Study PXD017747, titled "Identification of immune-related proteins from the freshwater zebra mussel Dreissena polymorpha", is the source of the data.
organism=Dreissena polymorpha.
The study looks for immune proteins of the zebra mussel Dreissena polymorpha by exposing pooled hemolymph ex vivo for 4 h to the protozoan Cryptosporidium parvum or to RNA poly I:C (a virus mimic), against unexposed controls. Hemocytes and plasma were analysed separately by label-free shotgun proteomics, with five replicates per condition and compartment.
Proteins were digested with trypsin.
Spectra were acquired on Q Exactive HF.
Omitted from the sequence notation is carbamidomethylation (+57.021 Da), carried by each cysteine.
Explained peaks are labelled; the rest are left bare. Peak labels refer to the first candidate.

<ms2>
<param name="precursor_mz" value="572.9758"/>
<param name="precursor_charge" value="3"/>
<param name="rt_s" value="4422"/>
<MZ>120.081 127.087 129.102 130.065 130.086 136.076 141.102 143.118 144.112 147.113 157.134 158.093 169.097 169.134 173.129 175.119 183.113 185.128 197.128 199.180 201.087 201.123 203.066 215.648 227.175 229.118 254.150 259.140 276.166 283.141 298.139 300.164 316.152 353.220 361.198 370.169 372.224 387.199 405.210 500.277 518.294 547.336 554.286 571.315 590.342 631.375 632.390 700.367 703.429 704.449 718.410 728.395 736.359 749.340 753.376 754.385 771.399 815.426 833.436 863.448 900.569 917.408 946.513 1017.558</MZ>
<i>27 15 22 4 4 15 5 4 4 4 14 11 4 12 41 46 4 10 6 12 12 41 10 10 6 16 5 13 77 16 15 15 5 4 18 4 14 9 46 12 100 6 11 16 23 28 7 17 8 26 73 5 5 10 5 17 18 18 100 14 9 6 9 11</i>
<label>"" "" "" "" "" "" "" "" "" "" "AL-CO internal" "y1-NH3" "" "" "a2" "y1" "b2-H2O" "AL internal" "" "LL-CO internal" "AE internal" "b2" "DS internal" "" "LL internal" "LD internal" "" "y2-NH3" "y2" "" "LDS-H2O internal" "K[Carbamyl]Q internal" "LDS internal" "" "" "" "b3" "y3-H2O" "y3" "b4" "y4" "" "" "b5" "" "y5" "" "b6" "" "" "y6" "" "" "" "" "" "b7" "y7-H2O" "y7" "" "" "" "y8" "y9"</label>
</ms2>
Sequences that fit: {"TVK[Carbamyl]QAEALDSLLETR": 0.90}
Calculated mass: 1715.9054 Da
Error: +0.1 ppm
Matched intensity: 71%
Bonds covered: 13 of 14
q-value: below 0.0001
Observed mass: 1715.906 Da
Residues whose order the peaks leave open: T1-V2